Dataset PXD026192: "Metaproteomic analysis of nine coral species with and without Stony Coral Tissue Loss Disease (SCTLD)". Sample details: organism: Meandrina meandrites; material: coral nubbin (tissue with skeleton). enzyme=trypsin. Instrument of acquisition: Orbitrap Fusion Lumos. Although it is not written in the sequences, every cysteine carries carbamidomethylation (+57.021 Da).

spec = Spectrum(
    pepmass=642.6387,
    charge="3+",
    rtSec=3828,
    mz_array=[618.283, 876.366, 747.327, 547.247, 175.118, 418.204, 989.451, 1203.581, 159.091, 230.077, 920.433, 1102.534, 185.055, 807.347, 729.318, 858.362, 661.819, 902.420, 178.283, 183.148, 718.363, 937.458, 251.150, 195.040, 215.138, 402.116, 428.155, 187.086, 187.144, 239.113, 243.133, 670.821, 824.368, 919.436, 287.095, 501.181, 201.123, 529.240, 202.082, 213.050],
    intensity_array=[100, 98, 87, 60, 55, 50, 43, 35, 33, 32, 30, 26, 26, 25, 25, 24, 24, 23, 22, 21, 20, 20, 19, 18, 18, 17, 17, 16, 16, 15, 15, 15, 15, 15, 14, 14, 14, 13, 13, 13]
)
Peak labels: 175.12 is y1 +R; 418.20 is y3 +NE; 547.25 is y4 +E; 618.28 is y5 +A; 747.33 is y6 +E; 876.37 is y7 +E; 989.45 is y8 +L; 1102.53 is y9 +L; 1203.58 is y10 +T; 670.82 is y11 2+ +H; 230.08 is b2 +DN; 287.10 is b3 +G; 824.37 is b7; 937.46 is b8 +L; 529.24 is y4-H2O; 729.32 is y6-H2O; 858.36 is y7-H2O; 661.82 is y11-H2O 2+; 718.36 is y12-H2O 2+; 213.05 is b2-NH3; 807.35 is b7-NH3; 919.44 is b8-H2O; 202.08 is a2; 187.14 is int TL-CO; 215.14 is int TL; 239.11 is int HT; 243.13 is int LE; 251.15 is int IH; 159.09 is immonium W
Peptide call: DNGWIHTLLEEAENER (99%)
Mods: none
Calculated mass: 1924.8915 Da
Error: +1.4 ppm
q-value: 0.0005
Order taken from the database: D1-N2, W4-I5, N14-E15